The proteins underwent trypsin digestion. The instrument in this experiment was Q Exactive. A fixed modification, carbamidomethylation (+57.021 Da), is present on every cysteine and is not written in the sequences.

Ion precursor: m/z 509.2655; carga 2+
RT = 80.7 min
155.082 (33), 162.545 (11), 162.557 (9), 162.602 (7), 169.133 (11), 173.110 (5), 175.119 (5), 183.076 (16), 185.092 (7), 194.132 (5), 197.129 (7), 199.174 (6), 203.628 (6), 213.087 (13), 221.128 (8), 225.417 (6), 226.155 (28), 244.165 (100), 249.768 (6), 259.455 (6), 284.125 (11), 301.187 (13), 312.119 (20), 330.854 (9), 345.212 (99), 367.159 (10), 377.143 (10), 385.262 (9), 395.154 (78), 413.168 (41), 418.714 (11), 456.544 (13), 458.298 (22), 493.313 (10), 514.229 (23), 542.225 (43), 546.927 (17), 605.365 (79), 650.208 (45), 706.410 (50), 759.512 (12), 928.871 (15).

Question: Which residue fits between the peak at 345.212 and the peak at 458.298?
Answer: The gap comes to 113.086. The residue that fits is leucine or isoleucine (L/I), residue mass 113.084.

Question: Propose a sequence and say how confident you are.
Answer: [Gln->pyro-Glu]-QAETFITPK
Match probability: 99%

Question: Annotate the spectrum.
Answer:
y2: 244.165
y3: 345.212
y5: 605.365
b4-H2O: 395.154
y6: 706.410
b5-H2O: 542.225
b4: 413.168
a2: 155.082
y2-H2O: 226.155
y4: 458.298
b3: 312.119
b2: 183.076
a3: 284.125